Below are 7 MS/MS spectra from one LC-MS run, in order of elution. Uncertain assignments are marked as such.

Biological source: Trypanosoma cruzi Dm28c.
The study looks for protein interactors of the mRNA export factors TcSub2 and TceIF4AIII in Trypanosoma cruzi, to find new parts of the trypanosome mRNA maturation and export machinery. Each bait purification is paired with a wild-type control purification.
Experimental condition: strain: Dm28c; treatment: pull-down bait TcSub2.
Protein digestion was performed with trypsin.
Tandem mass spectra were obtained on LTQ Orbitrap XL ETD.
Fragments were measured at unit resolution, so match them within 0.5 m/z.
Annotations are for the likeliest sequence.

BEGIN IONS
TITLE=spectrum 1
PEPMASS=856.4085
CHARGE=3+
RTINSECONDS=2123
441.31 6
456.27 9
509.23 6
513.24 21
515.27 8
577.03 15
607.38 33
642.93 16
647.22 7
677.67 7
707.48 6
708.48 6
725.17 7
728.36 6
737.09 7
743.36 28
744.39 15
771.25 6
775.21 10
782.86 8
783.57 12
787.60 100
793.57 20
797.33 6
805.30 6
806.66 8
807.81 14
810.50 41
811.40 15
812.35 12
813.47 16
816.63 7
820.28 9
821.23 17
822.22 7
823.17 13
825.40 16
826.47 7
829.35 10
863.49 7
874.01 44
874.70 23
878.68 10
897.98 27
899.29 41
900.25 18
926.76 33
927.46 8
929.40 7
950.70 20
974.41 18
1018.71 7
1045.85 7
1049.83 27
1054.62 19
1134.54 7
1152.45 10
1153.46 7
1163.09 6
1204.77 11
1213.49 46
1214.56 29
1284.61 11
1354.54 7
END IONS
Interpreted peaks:
m/z 509.23: y(4)
m/z 515.27: b(5)
m/z 607.38: y(11)++
m/z 642.93: y(12)++
m/z 677.67: b(13)++
m/z 743.36: y(6)
m/z 744.39: y(6) iso1
m/z 771.25: b(7)
m/z 775.21: y(22)+++
m/z 820.28: b(16)++
m/z 899.29: b(8)
m/z 900.25: b(8) iso1
m/z 1134.54: b(11)-H2O
m/z 1152.45: b(11)
m/z 1153.46: b(11) iso1
m/z 1213.49: y(11)
m/z 1214.56: y(11) iso1
m/z 1284.61: y(12)
m/z 1354.54: b(13)
Sequence: PM(+15.99)AAQQQQPGVMAPTSGQPHQFSK (probable)
Mods: oxidation on M2
Intensity explained: 31%
Backbone bonds with an ion: 10 of 23
Residues the ladder does not order: P1-M2, A3-Q5, P9-V11, P14-S16, G17-Q18, P19-H20, Q21-K24

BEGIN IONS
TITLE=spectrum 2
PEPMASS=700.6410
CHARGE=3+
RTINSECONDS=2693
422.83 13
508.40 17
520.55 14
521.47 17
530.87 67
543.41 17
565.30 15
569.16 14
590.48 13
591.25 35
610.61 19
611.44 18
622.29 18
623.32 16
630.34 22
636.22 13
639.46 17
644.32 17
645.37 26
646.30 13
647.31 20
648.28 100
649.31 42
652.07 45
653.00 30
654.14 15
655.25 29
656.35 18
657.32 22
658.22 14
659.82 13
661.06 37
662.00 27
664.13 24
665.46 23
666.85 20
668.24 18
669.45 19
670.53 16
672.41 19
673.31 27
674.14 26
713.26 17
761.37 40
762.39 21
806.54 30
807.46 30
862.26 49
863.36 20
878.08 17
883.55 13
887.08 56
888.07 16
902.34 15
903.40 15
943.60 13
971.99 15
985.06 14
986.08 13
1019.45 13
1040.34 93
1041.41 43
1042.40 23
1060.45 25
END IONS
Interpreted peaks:
m/z 530.87: y(9)++
m/z 569.16: b(11)++
m/z 591.25: y(4)
m/z 645.37: y(12)++
m/z 648.28: y(5)
m/z 649.31: y(5) iso1
m/z 652.07: b(18)+++
m/z 761.37: y(6)
m/z 762.39: y(6) iso1
m/z 862.26: y(7)
m/z 863.36: y(7) iso1
m/z 887.08: y(16)++
m/z 943.60: y(17)++
m/z 971.99: y(18)++
m/z 1040.34: b(10)
m/z 1041.41: b(10) iso1
m/z 1060.45: y(9)
Sequence: (+26.02)-MGIC(+57.02)GEHGGDPTTIGFC(+57.02)HK (probable)
Mods: an acetaldehyde adduct on the N-terminus, carbamidomethylation on C4 and carbamidomethylation on C17
Intensity explained: 44%
Backbone bonds with an ion: 11 of 18
Residues the ladder does not order: C4-H7, G8-D10, F16-H18

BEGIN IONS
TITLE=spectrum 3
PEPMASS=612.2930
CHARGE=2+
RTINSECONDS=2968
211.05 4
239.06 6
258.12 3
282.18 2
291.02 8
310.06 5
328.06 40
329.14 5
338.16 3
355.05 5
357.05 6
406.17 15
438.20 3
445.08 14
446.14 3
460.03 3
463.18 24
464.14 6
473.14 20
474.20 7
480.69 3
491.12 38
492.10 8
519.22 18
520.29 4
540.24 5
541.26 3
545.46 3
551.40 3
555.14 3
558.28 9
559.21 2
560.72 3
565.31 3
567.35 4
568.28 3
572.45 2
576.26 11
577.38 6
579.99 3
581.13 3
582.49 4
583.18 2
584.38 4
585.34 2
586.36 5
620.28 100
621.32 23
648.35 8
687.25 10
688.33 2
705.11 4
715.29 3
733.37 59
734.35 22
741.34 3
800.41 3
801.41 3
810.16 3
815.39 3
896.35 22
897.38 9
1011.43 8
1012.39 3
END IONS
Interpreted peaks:
m/z 291.02: y(3)
m/z 310.06: b(3)-H2O
m/z 328.06: b(3)
m/z 406.17: y(4)
m/z 463.18: a(4)
m/z 473.14: b(4)-H2O
m/z 474.20: b(4)-H2O iso1
m/z 491.12: b(4)
m/z 492.10: b(4) iso1
m/z 519.22: y(5)
m/z 520.29: y(5) iso1
m/z 576.26: a(5)
m/z 620.28: y(6)
m/z 621.32: y(6) iso1
m/z 687.25: b(6)-H2O
m/z 688.33: b(6)-H2O iso1
m/z 715.29: y(7)-H2O
m/z 733.37: y(7)
m/z 734.35: y(7) iso1
m/z 800.41: b(7)-H2O
m/z 896.35: y(8)
m/z 897.38: y(8) iso1
m/z 1011.43: y(9)
m/z 1012.39: y(9) iso1
Sequence: (+26.02)-EGDYITLDGSK (probable)
Mods: an acetaldehyde adduct on the N-terminus
Intensity explained: 74%
Backbone bonds with an ion: 7 of 10
Protein match: pyruvate, phosphate dikinase (TCDM_00696, V5BBD4)
Residues the ladder does not order: E1-G2, G9-K11

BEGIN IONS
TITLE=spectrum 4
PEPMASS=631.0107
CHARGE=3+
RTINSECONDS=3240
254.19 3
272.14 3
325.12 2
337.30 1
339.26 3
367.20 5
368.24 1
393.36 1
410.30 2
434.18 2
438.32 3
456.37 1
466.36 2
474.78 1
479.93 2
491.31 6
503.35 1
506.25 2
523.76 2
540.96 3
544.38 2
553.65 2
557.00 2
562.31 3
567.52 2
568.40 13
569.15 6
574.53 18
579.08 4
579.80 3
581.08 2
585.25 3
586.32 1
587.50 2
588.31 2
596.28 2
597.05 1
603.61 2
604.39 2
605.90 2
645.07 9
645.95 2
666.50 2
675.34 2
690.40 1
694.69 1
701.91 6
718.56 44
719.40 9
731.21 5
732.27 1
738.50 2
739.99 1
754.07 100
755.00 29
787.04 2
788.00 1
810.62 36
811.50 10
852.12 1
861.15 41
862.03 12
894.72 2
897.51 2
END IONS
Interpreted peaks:
m/z 254.19: b(3)-H2O
m/z 272.14: b(3)
m/z 367.20: b(4)-H2O
m/z 368.24: b(4)-H2O iso1
m/z 438.32: b(5)-H2O
m/z 466.36: y(7)++
m/z 568.40: y(14)-H2O+++
m/z 574.53: y(14)+++
m/z 585.25: b(6)-H2O
m/z 586.32: b(6)-H2O iso1
m/z 645.07: y(10)++
m/z 718.56: y(11)++
m/z 754.07: y(12)++
m/z 810.62: y(13)++
m/z 861.15: y(14)++
Sequence: GLTIAFLT(+27.99)DEEKEIKR (probable)
Mods: formylation on T8
Intensity explained: 64%
Backbone bonds with an ion: 6 of 15
Protein match: RNA helicase (TCDM_04204, V5B1V6)
Residues the ladder does not order: G1-L2, L7-D9, E10-R16

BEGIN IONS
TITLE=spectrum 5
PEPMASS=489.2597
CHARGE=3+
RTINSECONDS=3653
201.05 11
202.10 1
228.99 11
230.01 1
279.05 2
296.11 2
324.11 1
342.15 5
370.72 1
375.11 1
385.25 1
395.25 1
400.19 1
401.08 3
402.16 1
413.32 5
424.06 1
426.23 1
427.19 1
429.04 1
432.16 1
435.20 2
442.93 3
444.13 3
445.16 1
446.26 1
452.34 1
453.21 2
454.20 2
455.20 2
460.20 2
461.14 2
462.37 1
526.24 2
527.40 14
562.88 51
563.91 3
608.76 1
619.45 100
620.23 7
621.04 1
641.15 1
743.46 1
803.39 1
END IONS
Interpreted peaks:
m/z 201.05: a(2)
m/z 228.99: b(2)
m/z 342.15: b(3)
m/z 527.40: y(9)++
m/z 562.88: y(10)++
m/z 619.45: y(11)++
Sequence: DLLALAEVDVS(+27.99)HR (probable)
Mods: formylation on S11
Intensity explained: 74%
Backbone bonds with an ion: 3 of 12
Protein match: Importin N-terminal domain-containing protein (TCDM_07317, V5BAA2)
Residues the ladder does not order: D1-L2, L5-R13

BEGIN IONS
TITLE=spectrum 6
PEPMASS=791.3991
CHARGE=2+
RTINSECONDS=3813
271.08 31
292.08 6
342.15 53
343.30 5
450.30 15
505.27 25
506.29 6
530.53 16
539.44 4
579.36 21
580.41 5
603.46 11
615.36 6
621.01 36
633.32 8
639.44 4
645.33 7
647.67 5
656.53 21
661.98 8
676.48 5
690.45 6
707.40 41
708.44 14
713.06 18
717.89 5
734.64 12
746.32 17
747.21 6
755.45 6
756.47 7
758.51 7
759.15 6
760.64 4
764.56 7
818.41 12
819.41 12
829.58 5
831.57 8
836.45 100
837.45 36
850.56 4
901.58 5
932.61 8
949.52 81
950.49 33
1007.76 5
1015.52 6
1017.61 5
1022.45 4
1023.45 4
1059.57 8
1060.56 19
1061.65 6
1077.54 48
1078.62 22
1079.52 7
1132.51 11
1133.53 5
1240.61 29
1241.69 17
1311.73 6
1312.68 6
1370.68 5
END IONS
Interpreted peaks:
m/z 271.08: b(2)
m/z 342.15: b(3)
m/z 450.30: y(3)
m/z 505.27: b(4)
m/z 506.29: b(4) iso1
m/z 530.53: y(8)-H2O++
m/z 539.44: y(8)++
m/z 579.36: y(4)
m/z 580.41: y(4) iso1
m/z 615.36: b(5)-H2O
m/z 621.01: y(9)++
m/z 633.32: b(5)
m/z 656.53: y(10)++
m/z 690.45: y(5)-NH3
m/z 707.40: y(5)
m/z 708.44: y(5) iso1
m/z 713.06: y(11)++
m/z 746.32: b(6)
m/z 747.21: b(6) iso1
m/z 818.41: y(6)-H2O
m/z 819.41: y(6)-NH3
m/z 836.45: y(6)
m/z 837.45: y(6) iso1
m/z 949.52: y(7)
m/z 950.49: y(7) iso1
m/z 1059.57: y(8)-H2O
m/z 1060.56: y(8)-NH3
m/z 1061.65: y(8)-NH3 iso1
m/z 1077.54: y(8)
m/z 1078.62: y(8) iso1
m/z 1132.51: b(9)
m/z 1133.53: b(9) iso1
m/z 1240.61: y(9)
m/z 1241.69: y(9) iso1
m/z 1311.73: y(10)
m/z 1312.68: y(10) iso1
Sequence: (+27.99)-ELAYQIEQEFKR (probable)
Mods: formylation on the N-terminus
Intensity explained: 82%
Backbone bonds with an ion: 9 of 11
Protein match: RNA helicase (TCDM_04204, V5B1V6)
Residues the ladder does not order: F10-R12

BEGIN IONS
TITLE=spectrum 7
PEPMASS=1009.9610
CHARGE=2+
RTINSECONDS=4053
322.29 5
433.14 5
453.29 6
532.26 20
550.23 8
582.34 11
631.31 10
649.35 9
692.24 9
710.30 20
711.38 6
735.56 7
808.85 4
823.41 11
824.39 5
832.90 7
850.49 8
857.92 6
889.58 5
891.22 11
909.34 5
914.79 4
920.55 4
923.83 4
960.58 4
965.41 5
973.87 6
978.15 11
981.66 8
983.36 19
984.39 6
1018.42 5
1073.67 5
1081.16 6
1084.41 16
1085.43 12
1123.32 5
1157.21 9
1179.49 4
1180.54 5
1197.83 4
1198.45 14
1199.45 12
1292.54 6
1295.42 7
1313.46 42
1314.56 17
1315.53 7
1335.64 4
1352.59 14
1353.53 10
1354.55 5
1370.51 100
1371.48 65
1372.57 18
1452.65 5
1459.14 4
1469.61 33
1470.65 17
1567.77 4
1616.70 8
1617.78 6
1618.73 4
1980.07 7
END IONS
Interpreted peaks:
m/z 322.29: y(2)
m/z 453.29: y(3)
m/z 532.26: b(5)-H2O
m/z 550.23: b(5)
m/z 582.34: y(4)
m/z 631.31: b(6)-H2O
m/z 649.35: b(6)
m/z 692.24: y(5)-H2O
m/z 710.30: y(5)
m/z 711.38: y(5) iso1
m/z 735.56: y(12)++
m/z 808.85: y(13)++
m/z 823.41: y(6)
m/z 824.39: y(6) iso1
m/z 850.49: y(14)-H2O++
m/z 965.41: y(7)-H2O
m/z 983.36: y(7)
m/z 984.39: y(7) iso1
m/z 1018.42: b(10)-H2O
m/z 1084.41: y(8)
m/z 1085.43: y(8) iso1
m/z 1179.49: b(11)-NH3
m/z 1180.54: y(9)-H2O
m/z 1198.45: y(9)
m/z 1199.45: y(9) iso1
m/z 1292.54: b(12)-NH3
m/z 1295.42: y(10)-H2O
m/z 1313.46: y(10)
m/z 1314.56: y(10) iso1
m/z 1352.59: y(11)-H2O
m/z 1370.51: y(11)
m/z 1371.48: y(11) iso1
m/z 1452.65: y(12)-NH3
m/z 1469.61: y(12)
m/z 1470.65: y(12) iso1
m/z 1616.70: y(13)
m/z 1617.78: y(13) iso1
Sequence: MAVTFVGN(+0.98)NTC(+57.02)IQEMFR (favoured) / MAVTFVGNN(+0.98)TC(+57.02)IQEMFR (outside chance)